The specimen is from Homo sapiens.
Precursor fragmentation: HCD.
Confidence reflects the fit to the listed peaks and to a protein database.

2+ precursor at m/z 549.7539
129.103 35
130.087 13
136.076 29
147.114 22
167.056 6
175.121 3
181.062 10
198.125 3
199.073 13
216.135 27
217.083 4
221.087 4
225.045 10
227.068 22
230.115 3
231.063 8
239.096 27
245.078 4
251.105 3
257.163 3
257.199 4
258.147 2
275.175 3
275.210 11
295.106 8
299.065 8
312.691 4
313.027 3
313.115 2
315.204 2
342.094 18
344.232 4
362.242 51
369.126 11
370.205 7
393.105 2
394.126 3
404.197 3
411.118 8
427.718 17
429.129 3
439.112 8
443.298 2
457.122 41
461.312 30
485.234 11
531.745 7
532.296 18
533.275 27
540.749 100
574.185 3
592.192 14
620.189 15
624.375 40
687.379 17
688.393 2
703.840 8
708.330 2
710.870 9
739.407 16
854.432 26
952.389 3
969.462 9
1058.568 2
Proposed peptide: EDDDYVSKK (confidence 99%)
Precursor error: +5.1 ppm
From protein: Cyclin-H (CCNH, P51946)
Position in protein: 298-306
Stretches of unproven order: none
Annotation: 147.114 [y1] | 275.210 [y2] | 362.242 [y3] | 461.312 [y4] | 624.375 [y5] | 312.691 [y5++] | 739.407 [y6] | 370.205 [y6++] | 854.432 [y7] | 427.718 [y7++] | 969.462 [y8] | 485.234 [y8++] | 245.078 [b2] | 952.389 [b8] | 129.103 [y1-H2O] | 130.087 [y1-NH3] | 257.199 [y2-H2O] | 344.232 [y3-H2O] | 443.298 [y4-H2O] | 227.068 [b2-H2O] | 342.094 [b3-H2O] | 457.122 [b4-H2O] | 620.189 [b5-H2O] | 217.083 [a2] | 540.749 [prec-H2O++] | 198.125 [internal-SK-H2O] | 216.135 [internal-SK] | 231.063 [internal-DD] | 315.204 [internal-VSK] | 394.126 [internal-DDY] | 136.076 [imm Y]